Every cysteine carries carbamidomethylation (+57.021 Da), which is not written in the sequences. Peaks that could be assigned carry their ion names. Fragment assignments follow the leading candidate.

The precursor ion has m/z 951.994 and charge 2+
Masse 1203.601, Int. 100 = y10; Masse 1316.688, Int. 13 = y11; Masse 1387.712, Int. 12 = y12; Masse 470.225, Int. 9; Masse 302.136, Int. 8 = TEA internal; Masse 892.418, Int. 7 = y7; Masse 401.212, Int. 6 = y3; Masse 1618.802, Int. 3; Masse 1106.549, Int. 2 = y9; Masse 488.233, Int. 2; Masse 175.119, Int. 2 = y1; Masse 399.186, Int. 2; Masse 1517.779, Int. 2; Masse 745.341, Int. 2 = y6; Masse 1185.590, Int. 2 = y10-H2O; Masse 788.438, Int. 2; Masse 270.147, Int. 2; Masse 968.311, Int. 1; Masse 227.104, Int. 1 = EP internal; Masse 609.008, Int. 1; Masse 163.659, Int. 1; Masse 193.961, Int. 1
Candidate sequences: {"VSVTEALPTIFTNEPER": "very high"}
Modified residues: none; Matched intensity: 86%; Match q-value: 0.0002; Protein: Uncharacterized protein LOC113492339 isoform X1 (LOC113492339, A0A7E5VBF2); Residues: 589-605; Organism: Trichoplusia ni

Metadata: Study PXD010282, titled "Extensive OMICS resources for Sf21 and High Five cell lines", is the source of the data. Species in the dataset: Spodoptera frugiperda and Trichoplusia ni. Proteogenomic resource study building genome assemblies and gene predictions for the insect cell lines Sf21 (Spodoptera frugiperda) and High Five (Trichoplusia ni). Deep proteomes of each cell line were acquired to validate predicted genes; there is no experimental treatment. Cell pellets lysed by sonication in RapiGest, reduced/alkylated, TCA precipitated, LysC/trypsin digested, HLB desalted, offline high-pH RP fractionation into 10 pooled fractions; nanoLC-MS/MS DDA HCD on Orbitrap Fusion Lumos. Sample conditions: strain: High Five; material: cells; extract: tryptic peptides, high pH reversed-phase prefractionated; method: MaxQuant Andromeda peak list, HCD FTMS. Digestion enzyme: trypsin. Charge deconvolution was applied to those fragments whose charge was readable.